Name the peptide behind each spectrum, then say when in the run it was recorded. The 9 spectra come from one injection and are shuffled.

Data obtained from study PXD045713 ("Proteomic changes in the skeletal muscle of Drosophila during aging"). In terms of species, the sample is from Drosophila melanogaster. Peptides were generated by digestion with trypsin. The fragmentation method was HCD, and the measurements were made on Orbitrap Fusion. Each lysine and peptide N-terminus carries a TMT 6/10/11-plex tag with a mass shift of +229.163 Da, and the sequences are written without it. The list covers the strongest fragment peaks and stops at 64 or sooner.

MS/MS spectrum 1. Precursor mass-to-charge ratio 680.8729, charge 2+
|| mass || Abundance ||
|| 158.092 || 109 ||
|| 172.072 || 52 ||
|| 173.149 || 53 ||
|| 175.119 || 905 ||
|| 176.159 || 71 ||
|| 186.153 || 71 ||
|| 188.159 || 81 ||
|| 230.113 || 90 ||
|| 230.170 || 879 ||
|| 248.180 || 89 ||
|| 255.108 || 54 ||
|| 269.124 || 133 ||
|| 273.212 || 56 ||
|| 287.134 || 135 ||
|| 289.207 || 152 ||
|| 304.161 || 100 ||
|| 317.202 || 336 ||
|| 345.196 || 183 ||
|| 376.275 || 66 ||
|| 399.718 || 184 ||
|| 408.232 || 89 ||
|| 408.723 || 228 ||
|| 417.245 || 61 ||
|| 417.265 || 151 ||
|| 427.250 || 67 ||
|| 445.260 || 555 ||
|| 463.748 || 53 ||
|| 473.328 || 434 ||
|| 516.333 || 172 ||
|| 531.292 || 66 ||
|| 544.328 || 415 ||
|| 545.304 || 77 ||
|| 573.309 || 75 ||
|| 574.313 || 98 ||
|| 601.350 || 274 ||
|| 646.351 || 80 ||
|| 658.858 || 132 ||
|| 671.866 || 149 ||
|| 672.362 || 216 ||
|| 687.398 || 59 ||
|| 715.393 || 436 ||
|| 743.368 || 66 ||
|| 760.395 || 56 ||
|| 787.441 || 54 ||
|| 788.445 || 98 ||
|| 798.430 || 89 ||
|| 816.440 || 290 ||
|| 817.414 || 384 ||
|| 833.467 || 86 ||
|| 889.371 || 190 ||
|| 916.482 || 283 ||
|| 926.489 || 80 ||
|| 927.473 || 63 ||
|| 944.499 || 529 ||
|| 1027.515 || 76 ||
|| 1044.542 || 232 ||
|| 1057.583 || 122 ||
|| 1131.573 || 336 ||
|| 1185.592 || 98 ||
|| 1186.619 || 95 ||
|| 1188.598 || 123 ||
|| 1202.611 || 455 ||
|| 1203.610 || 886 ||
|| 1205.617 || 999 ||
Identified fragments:
ion	m/z
y1	175.12
y2	304.16
y3	417.25
y4	545.30
y5	646.35
y6	760.40
y7	817.41
y8	916.48
y9	1044.54
b1	317.20
b2	445.26
b3	544.33
b4	601.35
b5	715.39
b6	816.44
b7	944.50
b8	1057.58
b9	1186.62
y1-NH3	158.09
y2-NH3	287.13
y6-NH3	743.37
y9-NH3	1027.52
b2-H2O	427.25
b6-H2O	798.43
b7-H2O	926.49
b7-NH3	927.47
a1	289.21
a2	417.27
a3	516.33
a5	687.40
a6	788.45
parent-H2O^2+	671.87
parent-NH3^2+	672.36
int(GN)	172.07
int(TQ)	230.11
tag ion	230.17
Best candidate: SQVGNTQIER - 99%
RT (min): 29.0

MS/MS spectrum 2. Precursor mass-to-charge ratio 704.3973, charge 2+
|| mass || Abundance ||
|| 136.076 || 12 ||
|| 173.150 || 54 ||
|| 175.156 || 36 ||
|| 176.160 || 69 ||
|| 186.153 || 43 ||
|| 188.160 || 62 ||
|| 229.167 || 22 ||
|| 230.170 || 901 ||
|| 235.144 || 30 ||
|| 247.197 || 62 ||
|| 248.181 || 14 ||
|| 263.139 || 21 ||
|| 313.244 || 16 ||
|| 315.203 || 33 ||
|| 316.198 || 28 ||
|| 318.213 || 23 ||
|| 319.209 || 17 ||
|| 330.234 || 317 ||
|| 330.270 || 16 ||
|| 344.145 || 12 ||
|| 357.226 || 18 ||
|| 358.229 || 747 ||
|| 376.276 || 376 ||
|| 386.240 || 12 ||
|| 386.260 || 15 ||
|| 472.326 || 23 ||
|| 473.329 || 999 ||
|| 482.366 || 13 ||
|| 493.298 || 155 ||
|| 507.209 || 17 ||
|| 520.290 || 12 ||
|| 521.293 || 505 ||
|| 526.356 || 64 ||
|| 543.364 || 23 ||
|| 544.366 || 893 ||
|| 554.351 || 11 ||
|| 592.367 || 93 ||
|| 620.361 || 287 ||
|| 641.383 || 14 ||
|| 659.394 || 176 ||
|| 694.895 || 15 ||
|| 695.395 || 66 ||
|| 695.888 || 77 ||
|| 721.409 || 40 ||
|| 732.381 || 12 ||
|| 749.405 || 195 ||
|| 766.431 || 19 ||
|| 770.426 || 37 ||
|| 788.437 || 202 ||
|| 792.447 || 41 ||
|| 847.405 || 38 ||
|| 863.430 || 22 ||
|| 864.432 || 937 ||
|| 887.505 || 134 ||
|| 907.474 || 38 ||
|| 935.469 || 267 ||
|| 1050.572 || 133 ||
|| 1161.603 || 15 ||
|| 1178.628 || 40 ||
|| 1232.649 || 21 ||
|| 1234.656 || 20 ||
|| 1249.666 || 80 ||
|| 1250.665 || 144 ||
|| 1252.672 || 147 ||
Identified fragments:
ion	m/z
y1	376.28
y2	473.33
y3	544.37
y4	659.39
y5	788.44
y6	887.51
y7	1050.57
b1	358.23
b2	521.29
b3	620.36
b4	749.41
b5	864.43
b6	935.47
y3-H2O	526.36
y4-H2O	641.38
y5-H2O	770.43
b4-NH3	732.38
b5-NH3	847.41
a1	330.23
a2	493.30
a3	592.37
a4	721.41
a6	907.47
parent-H2O^2+	695.40
parent-NH3^2+	695.89
int(YV-CO)	235.14
int(YV)	263.14
int(VED)	344.15
int(YVED)	507.21
immonium Y	136.08
tag ion	230.17
Best candidate: QYVEDAPK - 99%
RT (min): 35.8

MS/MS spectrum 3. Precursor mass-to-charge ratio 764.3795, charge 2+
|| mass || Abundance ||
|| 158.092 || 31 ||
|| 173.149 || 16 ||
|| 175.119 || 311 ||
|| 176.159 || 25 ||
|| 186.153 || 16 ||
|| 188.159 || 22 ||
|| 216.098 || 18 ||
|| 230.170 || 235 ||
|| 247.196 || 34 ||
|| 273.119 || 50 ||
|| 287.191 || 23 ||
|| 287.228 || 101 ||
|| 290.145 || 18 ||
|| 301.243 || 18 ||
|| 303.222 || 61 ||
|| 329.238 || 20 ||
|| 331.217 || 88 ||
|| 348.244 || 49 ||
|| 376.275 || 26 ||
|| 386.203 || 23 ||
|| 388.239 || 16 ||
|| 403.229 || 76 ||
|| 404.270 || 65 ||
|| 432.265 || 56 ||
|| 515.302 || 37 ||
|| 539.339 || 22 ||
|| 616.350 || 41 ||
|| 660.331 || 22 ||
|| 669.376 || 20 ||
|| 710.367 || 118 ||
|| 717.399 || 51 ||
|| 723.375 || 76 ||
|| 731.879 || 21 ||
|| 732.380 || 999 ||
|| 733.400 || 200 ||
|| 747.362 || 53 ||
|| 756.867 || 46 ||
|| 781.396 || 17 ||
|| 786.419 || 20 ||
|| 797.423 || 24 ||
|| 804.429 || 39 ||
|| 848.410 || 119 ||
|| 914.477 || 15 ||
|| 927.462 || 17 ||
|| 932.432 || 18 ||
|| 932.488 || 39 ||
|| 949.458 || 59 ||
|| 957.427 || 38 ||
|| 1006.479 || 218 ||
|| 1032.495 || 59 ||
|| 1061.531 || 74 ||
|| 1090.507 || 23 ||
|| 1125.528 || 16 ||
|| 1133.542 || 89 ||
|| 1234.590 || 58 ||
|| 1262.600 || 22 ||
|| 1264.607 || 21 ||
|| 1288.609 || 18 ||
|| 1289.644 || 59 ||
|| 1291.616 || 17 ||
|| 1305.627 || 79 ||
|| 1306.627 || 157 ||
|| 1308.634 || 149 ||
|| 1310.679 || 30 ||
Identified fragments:
ion	m/z
y1	175.12
y2	290.15
y3	403.23
y5	660.33
y6	747.36
y7	848.41
y8	949.46
b1	331.22
b2	432.27
b5	781.40
b8	1125.53
y1-NH3	158.09
y2-NH3	273.12
y3-NH3	386.20
y8-NH3	932.43
y9-CH4SO	1032.50
y10-CH4SO	1133.54
b3-CH4SO	515.30
b4-CH4SO	616.35
b5-CH4SO	717.40
b6-CH4SO	804.43
b7-CH4SO	932.49
b8-CH4SO	1061.53
b10-CH4SO	1289.64
a1	303.22
a2	404.27
parent-CH4SO^2+	732.38
tag ion	230.17
Best candidate: TTM(+15.99)TTSQELDR - 99%
RT (min): 28.7

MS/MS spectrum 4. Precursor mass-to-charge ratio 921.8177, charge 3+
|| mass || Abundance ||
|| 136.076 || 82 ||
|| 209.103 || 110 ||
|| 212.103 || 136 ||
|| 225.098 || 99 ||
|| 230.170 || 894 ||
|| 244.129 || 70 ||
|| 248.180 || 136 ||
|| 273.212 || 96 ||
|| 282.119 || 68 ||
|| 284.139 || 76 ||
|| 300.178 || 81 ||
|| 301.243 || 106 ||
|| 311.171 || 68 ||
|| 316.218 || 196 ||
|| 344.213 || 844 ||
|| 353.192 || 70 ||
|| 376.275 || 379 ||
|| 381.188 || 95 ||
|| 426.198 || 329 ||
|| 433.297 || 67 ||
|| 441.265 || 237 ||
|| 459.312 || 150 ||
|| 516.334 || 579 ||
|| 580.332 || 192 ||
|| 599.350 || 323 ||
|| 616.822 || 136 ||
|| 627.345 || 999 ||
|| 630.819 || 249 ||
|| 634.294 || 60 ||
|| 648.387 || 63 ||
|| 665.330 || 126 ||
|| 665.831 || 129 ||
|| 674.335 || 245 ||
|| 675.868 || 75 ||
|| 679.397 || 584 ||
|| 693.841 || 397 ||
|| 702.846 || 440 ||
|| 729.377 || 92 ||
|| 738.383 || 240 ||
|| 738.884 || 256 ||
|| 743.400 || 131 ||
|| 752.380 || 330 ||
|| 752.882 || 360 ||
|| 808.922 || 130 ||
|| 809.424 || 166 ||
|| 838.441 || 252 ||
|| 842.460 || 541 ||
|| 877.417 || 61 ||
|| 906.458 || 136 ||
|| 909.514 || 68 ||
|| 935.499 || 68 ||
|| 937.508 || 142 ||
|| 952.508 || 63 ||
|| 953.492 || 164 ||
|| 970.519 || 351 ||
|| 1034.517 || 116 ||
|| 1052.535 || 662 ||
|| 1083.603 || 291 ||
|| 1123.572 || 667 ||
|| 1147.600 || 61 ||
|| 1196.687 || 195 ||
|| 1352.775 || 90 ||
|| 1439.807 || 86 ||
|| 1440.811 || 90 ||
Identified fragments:
ion	m/z
y1	376.28
y3	580.33
y4	743.40
y5	906.46
y6	1034.52
y7	1147.60
b1	344.21
b2	441.27
b3	627.35
b5	838.44
b6	937.51
b7	1052.54
b8	1123.57
b9^2+	630.82
b10^2+	674.34
b11^2+	702.85
b12^2+	752.38
b13^2+	808.92
y2-CH4SO	459.31
y3-CH4SO	516.33
y4-CH4SO	679.40
y5-CH4SO	842.46
y6-CH4SO	970.52
y7-CH4SO	1083.60
y8-CH4SO	1196.69
y10-CH4SO	1352.78
y11-CH4SO	1439.81
b10-H2O^2+	665.33
b11-H2O^2+	693.84
a1	316.22
a3	599.35
a6	909.51
int(AH)	209.10
int(PN)	212.10
int(HS)	225.10
int(SGV)	244.13
int(HSG)	282.12
int(PW)	284.14
int(PNV)	311.17
int(HSGV)	381.19
int(PNVD)	426.20
int(PNVDAH)	634.29
immonium Y	136.08
tag ion	230.17
b10-H2O^2+ iso1	665.83
b12^2+ iso1	752.88
b13^2+ iso1	809.42
y11-CH4SO iso1	1440.81
Best candidate: NPWPNVDAHSGVLLQYYGM(+15.99)K - 99%
RT (min): 97.8

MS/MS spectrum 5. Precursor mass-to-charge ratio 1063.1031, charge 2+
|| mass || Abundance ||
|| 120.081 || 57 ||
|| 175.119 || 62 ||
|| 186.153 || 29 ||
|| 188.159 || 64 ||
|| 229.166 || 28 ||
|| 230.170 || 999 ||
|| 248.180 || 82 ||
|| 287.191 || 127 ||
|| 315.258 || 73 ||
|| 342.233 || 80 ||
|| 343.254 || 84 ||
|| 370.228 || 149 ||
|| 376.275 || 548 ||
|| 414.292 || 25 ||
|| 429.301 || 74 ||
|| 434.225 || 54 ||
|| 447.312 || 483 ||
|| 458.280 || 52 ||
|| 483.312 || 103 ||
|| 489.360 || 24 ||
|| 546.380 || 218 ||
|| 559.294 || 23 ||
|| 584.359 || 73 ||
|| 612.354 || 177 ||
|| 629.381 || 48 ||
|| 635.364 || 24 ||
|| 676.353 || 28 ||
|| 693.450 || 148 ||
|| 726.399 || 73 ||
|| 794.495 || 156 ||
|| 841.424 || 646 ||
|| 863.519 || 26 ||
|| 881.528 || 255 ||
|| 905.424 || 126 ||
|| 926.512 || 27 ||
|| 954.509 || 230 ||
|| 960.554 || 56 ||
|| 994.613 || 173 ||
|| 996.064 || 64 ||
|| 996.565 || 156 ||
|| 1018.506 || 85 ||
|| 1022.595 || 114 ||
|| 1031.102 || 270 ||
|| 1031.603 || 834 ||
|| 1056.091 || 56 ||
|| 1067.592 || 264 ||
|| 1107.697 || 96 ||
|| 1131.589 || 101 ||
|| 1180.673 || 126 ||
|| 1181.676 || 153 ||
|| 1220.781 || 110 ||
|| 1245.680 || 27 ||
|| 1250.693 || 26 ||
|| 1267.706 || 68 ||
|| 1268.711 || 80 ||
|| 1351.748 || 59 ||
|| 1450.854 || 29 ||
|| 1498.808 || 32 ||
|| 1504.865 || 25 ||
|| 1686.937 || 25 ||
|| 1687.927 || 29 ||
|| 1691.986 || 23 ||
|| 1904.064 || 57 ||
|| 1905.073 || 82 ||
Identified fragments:
ion	m/z
y1	376.28
y2	447.31
y3	546.38
y4	693.45
y5	794.50
y6	881.53
y7	994.61
y8	1107.70
y9	1220.78
y13	1691.99
b1	287.19
b2	434.23
b4	676.35
b6	905.42
b7	1018.51
b8	1131.59
y2-H2O	429.30
y6-H2O	863.52
b2-CH4SO	370.23
b3-CH4SO	483.31
b4-CH4SO	612.35
b5-CH4SO	726.40
b6-CH4SO	841.42
b7-CH4SO	954.51
b8-CH4SO	1067.59
b9-CH4SO	1180.67
b10-CH4SO	1267.71
parent-CH4SO^2+	1031.10
immonium F	120.08
tag ion	230.17
b9-CH4SO iso1	1181.68
b10-CH4SO iso1	1268.71
Best candidate: GM(+15.99)LENDLLLSTFVAK - 99%
RT (min): 126.5

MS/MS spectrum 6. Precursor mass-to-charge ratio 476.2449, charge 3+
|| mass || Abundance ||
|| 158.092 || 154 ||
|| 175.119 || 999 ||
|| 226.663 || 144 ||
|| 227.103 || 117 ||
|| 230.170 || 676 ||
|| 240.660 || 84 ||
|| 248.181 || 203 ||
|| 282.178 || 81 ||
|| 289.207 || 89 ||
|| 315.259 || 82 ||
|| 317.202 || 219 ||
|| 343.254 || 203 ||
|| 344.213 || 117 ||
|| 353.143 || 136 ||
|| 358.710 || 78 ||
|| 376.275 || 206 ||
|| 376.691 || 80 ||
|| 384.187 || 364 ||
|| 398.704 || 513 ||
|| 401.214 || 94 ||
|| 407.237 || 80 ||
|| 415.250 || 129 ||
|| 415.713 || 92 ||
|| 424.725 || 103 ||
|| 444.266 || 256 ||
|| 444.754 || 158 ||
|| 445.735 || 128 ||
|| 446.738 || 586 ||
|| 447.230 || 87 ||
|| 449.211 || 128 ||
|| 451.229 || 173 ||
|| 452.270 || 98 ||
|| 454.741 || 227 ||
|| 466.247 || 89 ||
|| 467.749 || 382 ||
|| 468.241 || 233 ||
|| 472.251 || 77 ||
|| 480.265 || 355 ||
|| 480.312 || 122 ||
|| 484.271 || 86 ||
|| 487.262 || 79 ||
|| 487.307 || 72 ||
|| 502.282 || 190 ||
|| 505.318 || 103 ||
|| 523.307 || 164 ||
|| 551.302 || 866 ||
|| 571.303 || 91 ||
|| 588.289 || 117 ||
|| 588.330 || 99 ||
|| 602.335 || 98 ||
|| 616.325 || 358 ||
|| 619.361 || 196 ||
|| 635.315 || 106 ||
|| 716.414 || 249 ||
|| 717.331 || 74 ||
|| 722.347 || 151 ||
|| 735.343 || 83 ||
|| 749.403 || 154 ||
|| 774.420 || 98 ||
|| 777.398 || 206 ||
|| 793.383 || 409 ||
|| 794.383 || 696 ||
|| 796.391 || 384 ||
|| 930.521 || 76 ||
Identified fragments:
ion	m/z
y1	175.12
y3	451.23
y4	588.29
y5	717.33
b1	343.25
b2	480.31
b2^2+	240.66
y1-NH3	158.09
b3-H2O^2+	282.18
a1	315.26
tag ion	230.17
Best candidate: LHTEEHFER - 90%
RT (min): 28.3

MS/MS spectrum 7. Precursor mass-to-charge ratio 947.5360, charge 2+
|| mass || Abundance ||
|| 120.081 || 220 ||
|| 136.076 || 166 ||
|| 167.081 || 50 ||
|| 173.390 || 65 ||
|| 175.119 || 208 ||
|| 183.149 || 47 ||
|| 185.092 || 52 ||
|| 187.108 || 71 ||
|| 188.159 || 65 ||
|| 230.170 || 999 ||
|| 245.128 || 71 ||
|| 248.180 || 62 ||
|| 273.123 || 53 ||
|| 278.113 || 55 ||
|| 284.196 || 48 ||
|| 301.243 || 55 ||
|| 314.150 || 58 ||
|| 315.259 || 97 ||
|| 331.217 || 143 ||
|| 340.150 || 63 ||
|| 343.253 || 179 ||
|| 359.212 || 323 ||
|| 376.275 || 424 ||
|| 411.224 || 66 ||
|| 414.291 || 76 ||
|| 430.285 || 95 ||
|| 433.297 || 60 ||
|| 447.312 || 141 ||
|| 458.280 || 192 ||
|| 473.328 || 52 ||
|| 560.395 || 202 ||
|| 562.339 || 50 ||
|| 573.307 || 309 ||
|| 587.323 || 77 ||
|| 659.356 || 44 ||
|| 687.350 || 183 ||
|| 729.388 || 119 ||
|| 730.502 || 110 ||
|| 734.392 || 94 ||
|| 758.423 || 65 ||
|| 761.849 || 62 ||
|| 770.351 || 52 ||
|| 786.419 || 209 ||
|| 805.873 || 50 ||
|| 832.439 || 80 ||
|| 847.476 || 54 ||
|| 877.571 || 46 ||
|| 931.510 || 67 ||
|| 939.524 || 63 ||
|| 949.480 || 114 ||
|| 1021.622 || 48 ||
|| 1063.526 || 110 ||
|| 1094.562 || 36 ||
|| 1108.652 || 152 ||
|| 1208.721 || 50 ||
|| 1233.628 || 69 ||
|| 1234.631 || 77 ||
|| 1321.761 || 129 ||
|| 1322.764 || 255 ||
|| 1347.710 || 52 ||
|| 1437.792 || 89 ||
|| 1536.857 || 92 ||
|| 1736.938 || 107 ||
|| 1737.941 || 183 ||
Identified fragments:
ion	m/z
y1	175.12
y9	1108.65
y11	1321.76
b1	359.21
b2	458.28
b3	573.31
b4	687.35
b5	786.42
b6	949.48
b7	1063.53
b9	1233.63
a1	331.22
a2	430.29
a4	659.36
a5	758.42
int(LGL)	284.20
immonium F	120.08
immonium Y	136.08
tag ion	230.17
b9 iso1	1234.63
Best candidate: EVDNVYNLGLILFR - 99%
RT (min): 140.4

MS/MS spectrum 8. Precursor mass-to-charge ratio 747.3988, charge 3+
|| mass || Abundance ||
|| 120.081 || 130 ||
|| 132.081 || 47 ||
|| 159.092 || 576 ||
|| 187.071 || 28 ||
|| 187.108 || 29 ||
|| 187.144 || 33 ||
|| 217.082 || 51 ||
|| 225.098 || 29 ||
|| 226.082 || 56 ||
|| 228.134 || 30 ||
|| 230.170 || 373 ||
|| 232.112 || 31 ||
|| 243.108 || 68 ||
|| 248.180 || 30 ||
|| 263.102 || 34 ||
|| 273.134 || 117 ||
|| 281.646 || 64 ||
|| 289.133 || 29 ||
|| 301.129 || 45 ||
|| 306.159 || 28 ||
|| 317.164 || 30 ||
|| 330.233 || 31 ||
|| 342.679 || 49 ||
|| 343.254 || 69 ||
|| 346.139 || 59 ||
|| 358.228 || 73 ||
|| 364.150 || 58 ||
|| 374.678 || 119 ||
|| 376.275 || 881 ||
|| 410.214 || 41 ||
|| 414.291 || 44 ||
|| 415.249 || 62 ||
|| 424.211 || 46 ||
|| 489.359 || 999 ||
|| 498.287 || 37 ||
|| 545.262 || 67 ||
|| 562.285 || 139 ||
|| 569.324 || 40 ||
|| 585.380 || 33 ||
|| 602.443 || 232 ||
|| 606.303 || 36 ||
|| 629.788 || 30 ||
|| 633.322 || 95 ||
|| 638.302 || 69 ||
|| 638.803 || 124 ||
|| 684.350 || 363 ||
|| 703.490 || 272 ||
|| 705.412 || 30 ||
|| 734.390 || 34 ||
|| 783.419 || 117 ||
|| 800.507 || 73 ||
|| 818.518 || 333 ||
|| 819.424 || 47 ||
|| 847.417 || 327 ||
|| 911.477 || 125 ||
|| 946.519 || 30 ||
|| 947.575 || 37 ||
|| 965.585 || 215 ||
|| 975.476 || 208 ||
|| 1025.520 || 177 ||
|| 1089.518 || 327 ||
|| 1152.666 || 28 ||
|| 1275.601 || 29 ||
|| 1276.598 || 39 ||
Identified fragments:
ion	m/z
y1	376.28
y2	489.36
y3	602.44
y4	703.49
y5	818.52
y6	965.59
b1	358.23
b2	415.25
b3	562.29
b4	633.32
b6	847.42
b7	975.48
b8	1089.52
b9	1275.60
y5-H2O	800.51
y6-H2O	947.58
b3-CH4SO	498.29
b3-NH3	545.26
b4-CH4SO	569.32
b5-CH4SO	684.35
b6-CH4SO	783.42
b7-CH4SO	911.48
b8-CH4SO	1025.52
a1	330.23
a6	819.42
int(AD)	187.07
int(DT)	217.08
int(VQ)	228.13
int(QN)	243.11
int(FD)	263.10
int(NW-CO)	273.13
int(NW)	301.13
int(FDT-H2O)	346.14
int(FDT)	364.15
immonium F	120.08
immonium W	159.09
tag ion	230.17
b9 iso1	1276.60
Best candidate: QGM(+15.99)ADVQNWFDTLIK - 99%
RT (min): 126.6

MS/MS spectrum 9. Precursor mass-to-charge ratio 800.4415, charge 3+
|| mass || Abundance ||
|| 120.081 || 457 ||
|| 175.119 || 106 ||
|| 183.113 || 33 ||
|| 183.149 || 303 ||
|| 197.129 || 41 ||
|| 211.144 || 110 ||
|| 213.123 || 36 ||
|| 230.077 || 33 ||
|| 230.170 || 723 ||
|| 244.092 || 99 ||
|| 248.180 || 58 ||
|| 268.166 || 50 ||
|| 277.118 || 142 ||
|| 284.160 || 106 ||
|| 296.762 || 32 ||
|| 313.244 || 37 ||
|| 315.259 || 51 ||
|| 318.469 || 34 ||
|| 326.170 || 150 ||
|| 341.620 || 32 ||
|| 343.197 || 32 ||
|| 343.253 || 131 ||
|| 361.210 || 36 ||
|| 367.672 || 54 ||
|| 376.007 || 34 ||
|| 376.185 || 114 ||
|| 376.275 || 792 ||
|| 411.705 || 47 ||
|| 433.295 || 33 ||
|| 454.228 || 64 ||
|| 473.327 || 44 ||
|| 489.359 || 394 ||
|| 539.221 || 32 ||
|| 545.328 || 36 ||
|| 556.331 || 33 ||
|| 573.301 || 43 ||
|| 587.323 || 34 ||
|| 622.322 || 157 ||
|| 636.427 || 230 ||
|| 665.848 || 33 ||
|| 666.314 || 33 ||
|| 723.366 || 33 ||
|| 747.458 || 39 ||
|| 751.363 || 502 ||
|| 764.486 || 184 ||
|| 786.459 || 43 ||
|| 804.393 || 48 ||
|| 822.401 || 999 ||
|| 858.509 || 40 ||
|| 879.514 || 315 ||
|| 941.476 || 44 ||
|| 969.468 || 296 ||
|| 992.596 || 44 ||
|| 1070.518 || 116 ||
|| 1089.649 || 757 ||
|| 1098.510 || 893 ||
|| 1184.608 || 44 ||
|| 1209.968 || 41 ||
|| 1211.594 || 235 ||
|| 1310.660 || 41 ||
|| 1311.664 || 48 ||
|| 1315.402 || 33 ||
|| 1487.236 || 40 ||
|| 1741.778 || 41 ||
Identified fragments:
ion	m/z
y1	376.28
y2	489.36
y3	636.43
y4	764.49
y5	879.51
y6	992.60
y7	1089.65
y7^2+	545.33
b1	361.21
b3	622.32
b4	751.36
b5	822.40
b6	969.47
b7	1098.51
b8	1211.59
b9	1310.66
y4-NH3	747.46
b5-H2O	804.39
a4	723.37
a6	941.48
a7	1070.52
int(PI-CO)	183.15
int(VP)	197.13
int(PI)	211.14
int(NE)	244.09
int(FE)	277.12
int(PID)	326.17
int(PIDQ)	454.23
immonium F	120.08
tag ion	230.17
b9 iso1	1311.66
Best candidate: MFNEAFELVPIDQFLK - 99%
RT (min): 144.7